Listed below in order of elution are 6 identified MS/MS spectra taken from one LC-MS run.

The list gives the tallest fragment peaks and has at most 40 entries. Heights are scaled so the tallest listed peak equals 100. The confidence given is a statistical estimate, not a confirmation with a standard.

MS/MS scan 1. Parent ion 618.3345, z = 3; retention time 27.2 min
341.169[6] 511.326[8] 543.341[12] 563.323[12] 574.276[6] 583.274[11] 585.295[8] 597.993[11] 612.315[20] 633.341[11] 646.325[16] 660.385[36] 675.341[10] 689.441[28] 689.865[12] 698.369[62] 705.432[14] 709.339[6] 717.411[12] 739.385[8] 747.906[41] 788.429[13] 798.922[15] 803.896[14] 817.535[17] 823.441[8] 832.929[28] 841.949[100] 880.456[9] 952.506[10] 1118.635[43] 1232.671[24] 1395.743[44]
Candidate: AVSTVYNGEDKPGFLKK [0.90]
Share of listed intensity explained: 57%
Ion assignments:
341.169[6] [none] 511.326[8] [none] 543.341[12] [none] 563.323[12] [none] 574.276[6] [b11-17^2+] 583.274[11] [none] 585.295[8] [none] 597.993[11] [none] 612.315[20] [none] 633.341[11] [none] 646.325[16] [none] 660.385[36] [none] 675.341[10] [none] 689.441[28] [y6] 689.865[12] [y12-17^2+] 698.369[62] [y12^2+] 705.432[14] [none] 709.339[6] [none] 717.411[12] [none] 739.385[8] [y13-17^2+] 747.906[41] [y13^2+] 788.429[13] [none] 798.922[15] [none] 803.896[14] [none] 817.535[17] [y7] 823.441[8] [none] 832.929[28] [none] 841.949[100] [y15^2+] 880.456[9] [none] 952.506[10] [none] 1118.635[43] [y10] 1232.671[24] [y11] 1395.743[44] [y12]

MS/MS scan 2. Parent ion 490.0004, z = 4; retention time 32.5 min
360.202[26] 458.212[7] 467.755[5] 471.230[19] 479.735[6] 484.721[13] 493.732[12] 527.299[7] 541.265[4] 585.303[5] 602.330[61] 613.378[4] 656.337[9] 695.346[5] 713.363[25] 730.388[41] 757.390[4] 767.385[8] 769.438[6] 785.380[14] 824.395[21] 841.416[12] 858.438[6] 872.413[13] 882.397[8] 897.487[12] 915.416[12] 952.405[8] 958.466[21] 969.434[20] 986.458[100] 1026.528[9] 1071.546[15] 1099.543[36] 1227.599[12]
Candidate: NSEELREGAIQQLENAR [0.90]
Share of listed intensity explained: 76%
Ion assignments:
360.202[26] [y3] 458.212[7] [b8^2+] 467.755[5] [none] 471.230[19] [y4-18] 479.735[6] [none] 484.721[13] [b9-18^2+] 493.732[12] [b9^2+] 527.299[7] [none] 541.265[4] [b10-18^2+] 585.303[5] [y5-17] 602.330[61] [y5] 613.378[4] [none] 656.337[9] [none] 695.346[5] [none] 713.363[25] [y6-17] 730.388[41] [y6] 757.390[4] [none] 767.385[8] [none] 769.438[6] [none] 785.380[14] [none] 824.395[21] [none] 841.416[12] [y7-17] 858.438[6] [y7] 872.413[13] [none] 882.397[8] [none] 897.487[12] [none] 915.416[12] [b8] 952.405[8] [none] 958.466[21] [a9] 969.434[20] [b9-17] 986.458[100] [b9] 1026.528[9] [none] 1071.546[15] [a10] 1099.543[36] [b10] 1227.599[12] [b11]

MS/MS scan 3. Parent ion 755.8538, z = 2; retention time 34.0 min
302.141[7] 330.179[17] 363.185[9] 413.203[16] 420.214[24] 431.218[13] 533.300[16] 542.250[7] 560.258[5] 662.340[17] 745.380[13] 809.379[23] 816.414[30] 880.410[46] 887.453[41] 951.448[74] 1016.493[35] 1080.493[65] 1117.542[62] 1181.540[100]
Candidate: TDITEAAM(ox)ELGSEK [0.99]
Share of listed intensity explained: 96%
Ion assignments:
302.141[7] [none] 330.179[17] [none] 363.185[9] [y3] 413.203[16] [b4-18] 420.214[24] [y4] 431.218[13] [b4] 533.300[16] [y5] 542.250[7] [b5-18] 560.258[5] [b5] 662.340[17] [y6] 745.380[13] [y7-64] 809.379[23] [y7] 816.414[30] [y8-64] 880.410[46] [y8] 887.453[41] [y9-64] 951.448[74] [y9] 1016.493[35] [y10-64] 1080.493[65] [y10] 1117.542[62] [y11-64] 1181.540[100] [y11]

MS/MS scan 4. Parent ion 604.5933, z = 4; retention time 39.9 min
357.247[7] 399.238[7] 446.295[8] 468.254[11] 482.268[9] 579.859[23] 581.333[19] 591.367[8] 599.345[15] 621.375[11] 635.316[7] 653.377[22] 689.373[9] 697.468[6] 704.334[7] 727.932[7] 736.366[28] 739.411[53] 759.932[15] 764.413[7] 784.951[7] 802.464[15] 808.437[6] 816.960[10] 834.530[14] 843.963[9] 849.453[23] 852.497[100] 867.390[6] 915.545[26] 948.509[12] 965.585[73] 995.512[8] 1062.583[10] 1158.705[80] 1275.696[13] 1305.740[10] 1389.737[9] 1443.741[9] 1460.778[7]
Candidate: LLGDVTIANGGVM(ox)PNIHNLLLPK [0.90]
Share of listed intensity explained: 36%
Ion assignments:
357.247[7] [y3] 399.238[7] [none] 446.295[8] [none] 468.254[11] [none] 482.268[9] [none] 579.859[23] [y10^2+] 581.333[19] [b6-18] 591.367[8] [none] 599.345[15] [b6] 621.375[11] [y11-64^2+] 635.316[7] [none] 653.377[22] [y11^2+] 689.373[9] [none] 697.468[6] [y6] 704.334[7] [none] 727.932[7] [y14-64^2+] 736.366[28] [none] 739.411[53] [none] 759.932[15] [y14^2+] 764.413[7] [none] 784.951[7] [y15-64^2+] 802.464[15] [none] 808.437[6] [y15-17^2+] 816.960[10] [y15^2+] 834.530[14] [y7] 843.963[9] [y16-17^2+] 849.453[23] [none] 852.497[100] [none] 867.390[6] [none] 915.545[26] [none] 948.509[12] [none] 965.585[73] [none] 995.512[8] [none] 1062.583[10] [none] 1158.705[80] [y10] 1275.696[13] [none] 1305.740[10] [y11] 1389.737[9] [none] 1443.741[9] [none] 1460.778[7] [none]

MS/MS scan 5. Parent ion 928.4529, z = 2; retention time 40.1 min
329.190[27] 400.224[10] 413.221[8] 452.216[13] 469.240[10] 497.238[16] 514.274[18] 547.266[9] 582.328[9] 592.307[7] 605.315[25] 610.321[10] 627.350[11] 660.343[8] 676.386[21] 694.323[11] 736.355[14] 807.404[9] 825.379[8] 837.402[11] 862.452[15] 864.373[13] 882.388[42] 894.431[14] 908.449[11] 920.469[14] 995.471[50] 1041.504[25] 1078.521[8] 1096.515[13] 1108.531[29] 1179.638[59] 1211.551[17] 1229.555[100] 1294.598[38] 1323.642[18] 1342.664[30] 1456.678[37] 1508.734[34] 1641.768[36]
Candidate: TINANIGMFGTMKEITD [0.99]
Share of listed intensity explained: 45%
Ion assignments:
329.190[27] [none] 400.224[10] [b4] 413.221[8] [none] 452.216[13] [none] 469.240[10] [none] 497.238[16] [b5-17] 514.274[18] [none] 547.266[9] [none] 582.328[9] [none] 592.307[7] [none] 605.315[25] [y5] 610.321[10] [b6-17] 627.350[11] [b6] 660.343[8] [none] 676.386[21] [none] 694.323[11] [none] 736.355[14] [y6] 807.404[9] [none] 825.379[8] [none] 837.402[11] [y7] 862.452[15] [none] 864.373[13] [none] 882.388[42] [none] 894.431[14] [y8] 908.449[11] [none] 920.469[14] [none] 995.471[50] [none] 1041.504[25] [y9] 1078.521[8] [none] 1096.515[13] [none] 1108.531[29] [none] 1179.638[59] [none] 1211.551[17] [y11-18] 1229.555[100] [y11] 1294.598[38] [none] 1323.642[18] [none] 1342.664[30] [y12] 1456.678[37] [y13] 1508.734[34] [b14] 1641.768[36] [y15]

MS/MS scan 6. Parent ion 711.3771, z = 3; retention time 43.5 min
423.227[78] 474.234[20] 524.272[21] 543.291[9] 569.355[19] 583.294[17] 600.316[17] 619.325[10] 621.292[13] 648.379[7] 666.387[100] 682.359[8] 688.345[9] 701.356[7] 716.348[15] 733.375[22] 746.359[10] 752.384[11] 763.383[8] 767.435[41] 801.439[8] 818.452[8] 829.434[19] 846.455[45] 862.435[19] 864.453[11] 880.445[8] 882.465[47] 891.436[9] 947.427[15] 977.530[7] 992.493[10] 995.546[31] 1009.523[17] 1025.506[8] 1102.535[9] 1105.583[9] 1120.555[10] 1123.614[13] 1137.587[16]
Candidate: FVGPAFNLYQLDTPPLDPK [0.90]
Share of listed intensity explained: 67%
Ion assignments:
423.227[78] [int PPLD] 474.234[20] [none] 524.272[21] [none] 543.291[9] [none] 569.355[19] [none] 583.294[17] [none] 600.316[17] [none] 619.325[10] [b6] 621.292[13] [none] 648.379[7] [y6-18] 666.387[100] [y6] 682.359[8] [none] 688.345[9] [none] 701.356[7] [none] 716.348[15] [b7-17] 733.375[22] [b7] 746.359[10] [none] 752.384[11] [none] 763.383[8] [none] 767.435[41] [y7] 801.439[8] [none] 818.452[8] [none] 829.434[19] [b8-17] 846.455[45] [b8] 862.435[19] [none] 864.453[11] [y8-18] 880.445[8] [none] 882.465[47] [y8] 891.436[9] [none] 947.427[15] [none] 977.530[7] [y9-18] 992.493[10] [b9-17] 995.546[31] [y9] 1009.523[17] [b9] 1025.506[8] [none] 1102.535[9] [none] 1105.583[9] [y10-18] 1120.555[10] [b10-17] 1123.614[13] [y10] 1137.587[16] [b10]

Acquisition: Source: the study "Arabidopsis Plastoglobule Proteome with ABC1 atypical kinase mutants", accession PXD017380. The material is from Arabidopsis thaliana. Proteolysis was carried out with trypsin. The instrument in this experiment was Q Exactive.